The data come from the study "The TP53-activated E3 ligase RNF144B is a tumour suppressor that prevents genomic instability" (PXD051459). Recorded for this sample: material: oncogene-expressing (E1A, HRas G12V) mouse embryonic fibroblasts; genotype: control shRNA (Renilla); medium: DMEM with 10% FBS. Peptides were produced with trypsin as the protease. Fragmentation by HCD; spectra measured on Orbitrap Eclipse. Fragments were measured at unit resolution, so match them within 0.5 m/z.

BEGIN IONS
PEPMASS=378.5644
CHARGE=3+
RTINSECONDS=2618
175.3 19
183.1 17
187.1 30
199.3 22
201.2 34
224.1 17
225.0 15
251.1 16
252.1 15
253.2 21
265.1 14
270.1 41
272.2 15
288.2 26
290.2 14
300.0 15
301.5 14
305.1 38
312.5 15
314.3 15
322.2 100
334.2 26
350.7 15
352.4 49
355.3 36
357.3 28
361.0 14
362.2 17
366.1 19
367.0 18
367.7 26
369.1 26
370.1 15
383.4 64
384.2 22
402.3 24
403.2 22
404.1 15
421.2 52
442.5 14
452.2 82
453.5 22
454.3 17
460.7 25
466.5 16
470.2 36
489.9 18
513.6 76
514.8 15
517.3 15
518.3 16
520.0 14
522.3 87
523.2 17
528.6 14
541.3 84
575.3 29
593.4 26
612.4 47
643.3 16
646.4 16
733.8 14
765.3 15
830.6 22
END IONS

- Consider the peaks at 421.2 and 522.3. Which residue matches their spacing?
  Here the gap is 101.1, a match for threonine (T) with its residue mass of 101.0.

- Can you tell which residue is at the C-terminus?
  R, arginine.

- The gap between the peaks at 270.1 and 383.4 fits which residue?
  Gap of 113.3 observed, consistent with residue mass 113.1 for leucine or isoleucine (L/I).

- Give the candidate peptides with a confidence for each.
  RLLSAATVFR, secure

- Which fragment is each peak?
  322.2 → y2
421.2 → y3
522.3 → y4
593.4 → y5
270.1 → b2
383.4 → b3
470.2 → b4
541.3 → b5
612.4 → b6
357.3 → b7^2+
305.1 → y2-17
355.3 → a3
384.2 → b3 isotope
523.2 → y4 isotope

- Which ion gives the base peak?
  The m/z 322.2 peak is y2, meaning the last 2 residues (FR), charge 1+.

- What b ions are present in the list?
  b2, b3, b4, b5, b6 and b7.

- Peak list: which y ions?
  y2, y3, y4 and y5.